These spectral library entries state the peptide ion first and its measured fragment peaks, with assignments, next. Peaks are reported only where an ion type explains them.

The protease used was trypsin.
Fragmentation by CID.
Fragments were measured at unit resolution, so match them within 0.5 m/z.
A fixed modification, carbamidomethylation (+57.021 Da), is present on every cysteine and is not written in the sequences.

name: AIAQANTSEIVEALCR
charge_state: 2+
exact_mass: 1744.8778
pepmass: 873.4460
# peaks
(648.10, 100%) (y_5); (864.35, 88%) (precursor-H2O 2+); (781.36, 88%) (y_14 2+); (518.99, 75%) (y_4); (747.13, 55%) (y_6); (1362.30, 46%) (y_12);
(1363.23, 44%) (y_12 13C); (1098.32, 43%) (b_11); (1291.23, 42%) (y_11); (745.97, 41%) (y_13 2+); (860.17, 39%) (y_7); (681.76, 29%) (y_12 2+);
(739.03, 26%) (b_8-H2O); (520.09, 26%) (y_4 13C); (648.96, 25%) (y_5 13C); (989.19, 25%) (y_8); (999.18, 24%) (b_10); (335.02, 23%) (y_2);
(670.14, 20%) (b_7); (1099.49, 18%) (b_11 13C); (757.07, 17%) (b_8); (1292.15, 16%) (y_11 13C); (748.22, 15%) (y_6 13C)
END
Confidence: almost certain

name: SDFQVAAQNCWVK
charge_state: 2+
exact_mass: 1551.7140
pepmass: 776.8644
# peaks
(976.20, 100%) (y_8); (577.06, 91%) (b_5); (905.17, 73%) (y_7); (834.14, 53%) (y_6); (648.05, 53%) (b_6); (906.14, 48%) (y_7 13C);
(706.05, 42%) (y_5); (719.04, 41%) (b_7); (847.14, 36%) (b_8); (835.14, 33%) (y_6 13C); (1075.22, 28%) (y_9); (560.07, 27%) (b_5-NH3);
(592.10, 22%) (y_4); (649.08, 20%) (b_6 13C); (578.08, 19%) (b_5 13C); (720.05, 17%) (b_7 13C); (432.13, 16%) (y_3); (477.96, 14%) (b_4);
(961.21, 14%) (b_9); (848.14, 14%) (b_8 13C); (602.37, 13%) (y_10 2+); (561.00, 13%) (b_5-NH3 13C); (962.20, 10%) (b_9 13C); (559.03, 10%) (b_5-H2O);
(1058.32, 9%) (y_9-NH3); (701.05, 8%) (b_7-H2O); (349.96, 7%) (b_3); (549.07, 7%) (a_5); (459.95, 7%) (b_4-H2O); (944.07, 7%) (b_9-NH3);
(830.06, 6%) (b_8-NH3); (1121.13, 6%) (b_10); (959.11, 5%) (y_8-NH3); (433.01, 5%) (y_3 13C); (888.16, 4%) (y_7-NH3); (1059.35, 4%) (y_9-NH3 13C);
(817.12, 4%) (y_6-NH3)
END
Confidence: almost certain

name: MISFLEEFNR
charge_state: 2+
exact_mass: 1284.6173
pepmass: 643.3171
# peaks
(633.96, 100%) (precursor-H2O 2+); (1041.22, 84%) (y_8); (1042.16, 70%) (y_8 13C); (694.17, 65%) (y_5); (807.14, 52%) (y_6); (592.21, 47%) (b_5);
(245.01, 40%) (b_2); (217.01, 38%) (a_2); (565.11, 25%) (y_4); (808.09, 22%) (y_6 13C); (289.02, 21%) (y_2); (436.11, 19%) (y_3);
(676.22, 17%) (y_5-H2O)
END
Confidence: almost certain

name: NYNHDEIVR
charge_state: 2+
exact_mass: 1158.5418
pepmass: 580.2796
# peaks
(768.12, 100%) (y_6); (441.72, 88%) (y_7 2+); (570.89, 86%) (precursor-H2O 2+); (882.15, 76%) (y_7); (523.16, 51%) (y_8 2+); (516.15, 46%) (y_4);
(769.11, 44%) (y_6 13C); (631.25, 37%) (y_5); (883.07, 36%) (y_7 13C); (277.95, 29%) (b_2); (249.99, 25%) (a_2); (529.03, 24%) (b_4);
(387.10, 22%) (y_3); (644.01, 22%) (b_5); (517.21, 20%) (y_4 13C); (274.17, 15%) (y_2); (985.20, 12%) (b_8); (392.01, 12%) (b_3);
(175.03, 11%) (y_1); (632.22, 11%) (y_5 13C); (374.92, 10%) (b_3-NH3); (644.90, 6%) (b_5 13C); (388.02, 5%) (y_3 13C); (986.27, 5%) (b_8 13C)
END
Confidence: almost certain